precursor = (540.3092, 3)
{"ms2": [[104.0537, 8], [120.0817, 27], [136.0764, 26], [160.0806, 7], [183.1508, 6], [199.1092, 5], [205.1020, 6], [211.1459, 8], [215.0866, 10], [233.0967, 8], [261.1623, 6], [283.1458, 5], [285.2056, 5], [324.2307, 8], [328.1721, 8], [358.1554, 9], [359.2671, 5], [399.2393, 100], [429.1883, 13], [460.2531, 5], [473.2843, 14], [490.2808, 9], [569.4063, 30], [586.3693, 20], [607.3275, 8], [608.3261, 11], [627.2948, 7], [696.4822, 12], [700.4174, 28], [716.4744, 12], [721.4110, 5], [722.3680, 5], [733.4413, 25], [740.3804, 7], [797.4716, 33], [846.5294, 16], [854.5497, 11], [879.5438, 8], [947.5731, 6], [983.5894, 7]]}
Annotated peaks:
imm F 120.0817
imm Y 136.0764
y5++ 285.2056
internal PLI 324.2307
b3+ 358.1554
y3+ 359.2671
b4+ 429.1883
y5+ 569.4063
b6+ 627.2948
y6+ 716.4744
b7-H2O+ 722.3680
b7+ 740.3804
y7+ 879.5438
Proposed peptides:
  GYHAPTIYFPLIVK	very high, 99%
PTMs: none; Formula: C81H119N17O18; Theoretical neutral mass: 1617.8919 Da; Bond coverage: 7 of 13; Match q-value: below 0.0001; Protein match: glycine dehydrogenase (aminomethyl-transferring) (C3Y92_06230, A0A4P6HNV1); Position in protein: 405-418; Order taken from the database: G1-H3, P5-T6, P10-L11, I12-K14
Likely also present: MTLFIALNR (2+), giving b2+ 233.0967, y4+ 473.2843, y5+ 586.3693, y6+ 733.4413, y7+ 846.5294, y8+ 947.5731

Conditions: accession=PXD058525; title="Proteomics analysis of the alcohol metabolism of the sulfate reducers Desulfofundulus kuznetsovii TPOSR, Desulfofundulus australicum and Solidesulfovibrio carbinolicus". Conditions of this sample: material: cells; genotype: wild type; treatment: electron donor: methanol; dose: 20 mM; medium: sulfate basal medium with cobalt and vitamin B12; time: mid-exponential phase. The protease here was trypsin. Acquisition: HCD on Orbitrap Exploris 480.